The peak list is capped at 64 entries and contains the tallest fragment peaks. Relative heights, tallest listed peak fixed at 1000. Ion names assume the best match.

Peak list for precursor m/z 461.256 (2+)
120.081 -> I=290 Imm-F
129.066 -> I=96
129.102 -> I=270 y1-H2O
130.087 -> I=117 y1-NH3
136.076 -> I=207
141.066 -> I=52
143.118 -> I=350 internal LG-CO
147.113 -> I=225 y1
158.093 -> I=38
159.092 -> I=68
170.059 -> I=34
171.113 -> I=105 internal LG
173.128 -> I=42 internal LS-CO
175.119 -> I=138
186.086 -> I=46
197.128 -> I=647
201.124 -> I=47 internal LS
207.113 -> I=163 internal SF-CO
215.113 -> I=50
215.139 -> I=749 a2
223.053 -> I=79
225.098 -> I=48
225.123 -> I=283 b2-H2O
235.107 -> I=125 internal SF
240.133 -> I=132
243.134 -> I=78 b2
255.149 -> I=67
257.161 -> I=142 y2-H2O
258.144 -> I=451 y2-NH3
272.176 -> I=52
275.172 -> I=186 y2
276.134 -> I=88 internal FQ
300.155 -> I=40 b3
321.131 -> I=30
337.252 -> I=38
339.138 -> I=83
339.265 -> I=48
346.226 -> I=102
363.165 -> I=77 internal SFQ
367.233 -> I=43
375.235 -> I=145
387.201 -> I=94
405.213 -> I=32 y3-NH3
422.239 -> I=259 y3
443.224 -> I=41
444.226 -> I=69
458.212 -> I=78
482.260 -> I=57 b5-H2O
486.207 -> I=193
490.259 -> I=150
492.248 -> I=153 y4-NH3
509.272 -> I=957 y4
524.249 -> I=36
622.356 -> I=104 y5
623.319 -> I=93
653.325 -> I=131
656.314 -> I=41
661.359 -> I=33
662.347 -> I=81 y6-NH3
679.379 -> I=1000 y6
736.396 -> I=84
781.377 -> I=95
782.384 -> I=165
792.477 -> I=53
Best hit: ELGLSFQK
Confidence: 99%
Next best: none
Modifications: none; Formula: C42H68N10O13; Theoretical neutral mass: 920.4967 Da; Intensity explained: 64%; Bonds covered: 6 of 7; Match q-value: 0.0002; Source protein: Protein PALS1 (PALS1, Q8N3R9); Protein positions: 368-375; Order taken from the database: E1-L2

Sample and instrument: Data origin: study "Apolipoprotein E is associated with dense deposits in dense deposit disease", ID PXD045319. The sample derives from Homo sapiens. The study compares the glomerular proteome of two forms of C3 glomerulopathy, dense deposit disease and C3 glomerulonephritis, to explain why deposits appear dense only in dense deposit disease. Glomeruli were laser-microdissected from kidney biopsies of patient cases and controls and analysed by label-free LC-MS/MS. FFPE kidney sections; glomeruli laser-microdissected, heat-extracted in Tris/zwittergent, reduced (TCEP), alkylated, trypsin/LysC digested; nanoLC C18 80-min gradient, DDA on Orbitrap Exploris 480 or Q Exactive HF. Sample details: material: laser-microdissected glomeruli (FFPE kidney biopsy). Digestion of the proteins employed trypsin.